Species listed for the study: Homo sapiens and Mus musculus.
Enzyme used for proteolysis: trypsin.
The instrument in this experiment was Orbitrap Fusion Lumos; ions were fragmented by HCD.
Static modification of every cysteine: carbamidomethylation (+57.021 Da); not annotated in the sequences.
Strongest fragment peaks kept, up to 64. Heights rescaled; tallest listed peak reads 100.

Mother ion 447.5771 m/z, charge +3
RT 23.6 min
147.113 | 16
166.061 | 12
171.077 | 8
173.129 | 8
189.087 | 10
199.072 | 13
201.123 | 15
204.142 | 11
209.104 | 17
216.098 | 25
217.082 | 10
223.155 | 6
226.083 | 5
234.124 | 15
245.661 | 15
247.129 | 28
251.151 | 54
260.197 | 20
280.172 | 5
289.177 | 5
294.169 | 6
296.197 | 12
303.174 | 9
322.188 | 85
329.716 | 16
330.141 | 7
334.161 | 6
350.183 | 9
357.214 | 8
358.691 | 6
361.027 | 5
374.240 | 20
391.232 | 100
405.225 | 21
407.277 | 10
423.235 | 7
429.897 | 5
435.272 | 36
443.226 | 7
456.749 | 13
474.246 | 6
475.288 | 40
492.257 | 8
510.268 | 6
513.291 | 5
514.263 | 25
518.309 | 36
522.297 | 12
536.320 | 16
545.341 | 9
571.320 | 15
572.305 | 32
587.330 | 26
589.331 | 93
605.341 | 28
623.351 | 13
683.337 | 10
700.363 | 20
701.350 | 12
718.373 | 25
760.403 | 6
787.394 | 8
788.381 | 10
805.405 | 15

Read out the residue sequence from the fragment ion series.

Neutral precursor mass: 1339.709 Da, from m/z 447.5771 at charge 3+.

With water plus a proton (19.018) as the starting point, the y ladder from the C-terminus reads:
y1 147.113: +128.095 = K
y2 260.197: +113.084 = L/I
y3 374.240: +114.043 = N
y4 475.288: +101.048 = T
y5 589.331: +114.043 = N
y6 718.373: +129.042 = E
y7 805.405: +87.032 = S
MH+ exceeds the last y ion by 535.31, corresponding to an unassigned stretch

The b series is read from the N-terminus and starts from a proton (1.007):
b2 251.151: +250.144 = a gap, perhaps H + L/I
b3 322.188: +71.037 = A
b4 435.272: +113.084 = L/I
b5 536.320: +101.048 = T
b6 623.351: +87.031 = S

Together the steps give {250.144}ALTSENTNLK, with each open stretch written as its mass. L stands for leucine or isoleucine, which have the same mass.

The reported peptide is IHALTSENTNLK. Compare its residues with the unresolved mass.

250.144 Da is IH, whose residues add up to 250.143.
The peptide's calculated mass is 1339.710 Da.

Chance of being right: 99%
Identified fragments: 147.113 is y1; 171.077 is internal-TS-18; 189.087 is internal-TS; 199.072 is internal-SE-18; 209.104 is internal-HA; 216.098 is internal-NT; 217.082 is internal-SE; 223.155 is a2; 251.151 is b2; 260.197 is y2; 303.174 is b6-18(2+); 322.188 is b3; 330.141 is internal-NTN; 357.214 is y3-17; 374.240 is y3; 407.277 is a4; 423.235 is internal-HALT; 435.272 is b4; 443.226 is internal-NTNL; 475.288 is y4; 510.268 is y9(2+); 518.309 is b5-18; 536.320 is b5; 571.320 is y5-18; 572.305 is y5-17; 589.331 is y5; 605.341 is b6-18; 623.351 is b6; 700.363 is y6-18; 701.350 is y6-17; 718.373 is y6; 787.394 is y7-18; 788.381 is y7-17; 805.405 is y7